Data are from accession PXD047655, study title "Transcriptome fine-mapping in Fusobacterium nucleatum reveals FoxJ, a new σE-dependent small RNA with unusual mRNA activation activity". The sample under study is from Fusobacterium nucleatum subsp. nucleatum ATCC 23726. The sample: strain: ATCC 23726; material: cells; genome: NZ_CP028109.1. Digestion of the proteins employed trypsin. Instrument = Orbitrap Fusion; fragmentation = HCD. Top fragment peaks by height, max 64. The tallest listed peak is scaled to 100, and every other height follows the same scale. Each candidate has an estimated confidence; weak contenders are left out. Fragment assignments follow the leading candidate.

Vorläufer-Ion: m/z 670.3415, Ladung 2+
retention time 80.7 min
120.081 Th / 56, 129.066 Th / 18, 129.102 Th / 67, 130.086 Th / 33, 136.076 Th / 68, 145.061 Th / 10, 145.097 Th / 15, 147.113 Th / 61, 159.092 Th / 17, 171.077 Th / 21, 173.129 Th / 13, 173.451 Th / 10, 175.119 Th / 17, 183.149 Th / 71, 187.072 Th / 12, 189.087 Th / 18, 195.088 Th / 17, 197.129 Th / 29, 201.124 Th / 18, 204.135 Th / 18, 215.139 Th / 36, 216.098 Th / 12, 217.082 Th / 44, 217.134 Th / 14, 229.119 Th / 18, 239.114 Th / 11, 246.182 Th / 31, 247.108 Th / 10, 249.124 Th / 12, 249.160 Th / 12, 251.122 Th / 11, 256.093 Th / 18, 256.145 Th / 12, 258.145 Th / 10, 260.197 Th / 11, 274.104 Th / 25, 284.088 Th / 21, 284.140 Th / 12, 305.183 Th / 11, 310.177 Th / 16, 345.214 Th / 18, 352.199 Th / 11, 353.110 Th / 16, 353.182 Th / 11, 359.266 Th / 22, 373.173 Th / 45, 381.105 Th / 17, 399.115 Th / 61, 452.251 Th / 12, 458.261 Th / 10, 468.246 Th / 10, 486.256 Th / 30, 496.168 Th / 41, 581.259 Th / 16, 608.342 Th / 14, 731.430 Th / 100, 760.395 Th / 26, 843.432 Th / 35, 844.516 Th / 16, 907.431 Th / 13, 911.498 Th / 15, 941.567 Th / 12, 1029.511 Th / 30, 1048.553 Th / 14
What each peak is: 147.113 -> y1, 246.182 -> y2, 359.266 -> y3, 731.430 -> y7, 844.516 -> y8, 941.567 -> y9, 284.088 -> b3, 399.115 -> b4, 496.168 -> b5, 129.102 -> y1-H2O, 130.086 -> y1-NH3, 381.105 -> b4-H2O, 256.093 -> a3, 258.145 -> int(IGS), 274.104 -> int(GSE), 373.173 -> int(GSEV)
Best hit: (pyro)-QGDDPIGSEVIVK (0.99)
Mods: cyclisation to pyroglutamate on the N-terminus
Molecular formula: C58H94N14O22
Calculated monoisotopic mass: 1338.6667 Da
Mass error: +1.3 ppm
Intensity explained: 38%
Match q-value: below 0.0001
Order not fixed by the main ion series: Q1-D3, G7-V10